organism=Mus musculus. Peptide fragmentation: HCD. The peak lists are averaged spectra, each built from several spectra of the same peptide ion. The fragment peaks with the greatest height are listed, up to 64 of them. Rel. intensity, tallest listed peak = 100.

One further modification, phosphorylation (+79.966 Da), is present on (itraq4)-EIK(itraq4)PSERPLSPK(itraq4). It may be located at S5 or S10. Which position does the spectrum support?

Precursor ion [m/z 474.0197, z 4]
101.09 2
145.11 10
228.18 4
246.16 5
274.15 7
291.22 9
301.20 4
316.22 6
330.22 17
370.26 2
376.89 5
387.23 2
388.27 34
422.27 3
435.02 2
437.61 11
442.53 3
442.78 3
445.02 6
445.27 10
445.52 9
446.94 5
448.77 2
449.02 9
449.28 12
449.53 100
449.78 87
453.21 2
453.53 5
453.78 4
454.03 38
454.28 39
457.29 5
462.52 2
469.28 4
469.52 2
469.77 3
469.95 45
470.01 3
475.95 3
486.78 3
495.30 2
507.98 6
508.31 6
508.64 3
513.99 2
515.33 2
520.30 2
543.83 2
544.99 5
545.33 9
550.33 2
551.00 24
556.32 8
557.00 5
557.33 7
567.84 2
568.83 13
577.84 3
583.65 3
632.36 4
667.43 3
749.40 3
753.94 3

Answer: S10 ((itraq4)-EIK(itraq4)PSERPLS(ph)PK(itraq4)). b7^3 at 376.89, b5^2 at 422.27 and b9^3 at 446.94 can be explained by S10 but not by S5.

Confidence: high
Peak assignments:
291.22 y1
388.27 y2
274.15 b1
387.23 b2
330.22 b3^2
422.27 b5^2
486.78 b6^2
376.89 b7^3
446.94 b9^3
370.26 y2-H2O
457.29 y3-H3PO4
667.43 y5-H3PO4
520.30 y8-H3PO4^2
568.83 y9-H3PO4^2
556.32 b7-NH3^2
246.16 a1
449.53 p-H3PO4^4
469.52 p-H2O^4
145.11 whole tag
449.78 p-H3PO4^4 M+1
469.77 p-H2O^4 M+1
470.01 p-H2O^4 M+2